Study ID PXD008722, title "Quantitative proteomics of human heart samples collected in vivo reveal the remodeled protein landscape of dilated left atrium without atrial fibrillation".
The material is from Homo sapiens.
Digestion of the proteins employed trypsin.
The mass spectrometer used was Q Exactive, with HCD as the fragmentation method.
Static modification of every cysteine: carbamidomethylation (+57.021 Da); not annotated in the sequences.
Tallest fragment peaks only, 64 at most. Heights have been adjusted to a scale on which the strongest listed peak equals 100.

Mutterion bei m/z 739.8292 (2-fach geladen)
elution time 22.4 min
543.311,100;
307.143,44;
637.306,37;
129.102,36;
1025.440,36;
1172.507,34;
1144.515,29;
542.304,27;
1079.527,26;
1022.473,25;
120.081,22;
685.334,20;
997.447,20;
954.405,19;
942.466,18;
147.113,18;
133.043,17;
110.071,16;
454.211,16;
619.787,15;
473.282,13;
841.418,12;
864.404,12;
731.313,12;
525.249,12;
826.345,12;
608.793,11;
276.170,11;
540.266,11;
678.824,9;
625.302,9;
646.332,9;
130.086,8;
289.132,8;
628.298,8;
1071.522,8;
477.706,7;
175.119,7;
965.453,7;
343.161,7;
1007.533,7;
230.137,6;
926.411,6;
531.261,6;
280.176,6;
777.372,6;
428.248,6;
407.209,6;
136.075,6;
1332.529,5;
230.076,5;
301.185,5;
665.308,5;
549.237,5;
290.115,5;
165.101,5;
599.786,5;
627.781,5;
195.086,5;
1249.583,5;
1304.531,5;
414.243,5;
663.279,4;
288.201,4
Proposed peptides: {"NYRDNYQAFCK": "99%"}
Chemical formula: C64H91N19O20S | Precursor error: +2.0 ppm | Matched intensity: 43% | Bond coverage: 7 of 10 | From protein: Desmoplakin (DSP, P15924) | Species: Homo sapiens | Stretches of unproven order: N1-D4
Assigned peaks: 307.143 (y2); 129.102 (y1-H2O); 1025.440 (b8); 1172.507 (b9); 1144.515 (a9); 120.081 (immonium F); 997.447 (a8); 954.405 (b7); 147.113 (y1); 133.043 (immonium C(cam)); 454.211 (y3); 731.313 (precursor-NH3^2); 525.249 (y4); 826.345 (b6); 130.086 (y1-NH3); 289.132 (y2-H2O); 477.706 (b7^2); 926.411 (a7); 136.075 (immonium Y); 1332.529 (b10); 549.237 (b4); 290.115 (y2-NH3); 663.279 (b5)